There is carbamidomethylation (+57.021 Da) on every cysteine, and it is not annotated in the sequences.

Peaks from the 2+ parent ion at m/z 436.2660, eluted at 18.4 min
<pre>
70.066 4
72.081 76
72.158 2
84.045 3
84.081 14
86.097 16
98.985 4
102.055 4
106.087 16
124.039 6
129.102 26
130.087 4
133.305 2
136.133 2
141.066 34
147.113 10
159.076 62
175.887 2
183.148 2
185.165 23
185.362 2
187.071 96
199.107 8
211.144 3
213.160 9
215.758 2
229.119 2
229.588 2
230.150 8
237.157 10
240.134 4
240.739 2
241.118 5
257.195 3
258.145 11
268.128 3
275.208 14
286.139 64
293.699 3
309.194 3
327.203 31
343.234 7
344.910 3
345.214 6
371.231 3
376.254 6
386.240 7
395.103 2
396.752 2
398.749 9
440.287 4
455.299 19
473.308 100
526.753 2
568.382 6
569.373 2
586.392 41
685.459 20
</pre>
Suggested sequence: GEVLPTKK, probability 99%
Precursor error: -0.0 ppm
Bond coverage: 6 of 7
Measured neutral mass: 870.517 Da
Annotated peaks: 70.066 = imm. P; 72.081 = imm. V; 84.045 = imm. E-H2O; 84.081 = imm. K-NH3; 86.097 = imm. L/I; 102.055 = imm. E; 129.102 = y1-H2O+; 130.087 = y1-NH3+; 147.113 = y1+; 159.076 = a2+; 183.148 = internal LP-CO; 185.165 = internal VL-CO; 187.071 = b2+; 199.107 = internal PT; 211.144 = internal LP; 213.160 = internal VL; 229.119 = internal EV; 230.150 = internal TK; 237.157 = y4++; 257.195 = y2-H2O+; 258.145 = a3+; 268.128 = b3-H2O+; 275.208 = y2+; 286.139 = b3+; 293.699 = y5++; 309.194 = internal PTK-H2O; 327.203 = internal PTK; 343.234 = y6++; 376.254 = y3+; 398.749 = y7-H2O++; 440.287 = internal LPTK; 455.299 = y4-H2O+; 473.308 = y4+; 568.382 = y5-H2O+; 586.392 = y5+; 685.459 = y6+

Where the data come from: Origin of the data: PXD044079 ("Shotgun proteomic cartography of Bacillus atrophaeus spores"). Species of origin: Bacillus atrophaeus ATCC 9372. Sample conditions: strain: ATCC 9372; material: spores; extract: SDS-PAGE single band, trypsin digest. enzyme=trypsin. Data acquired on Q Exactive HF.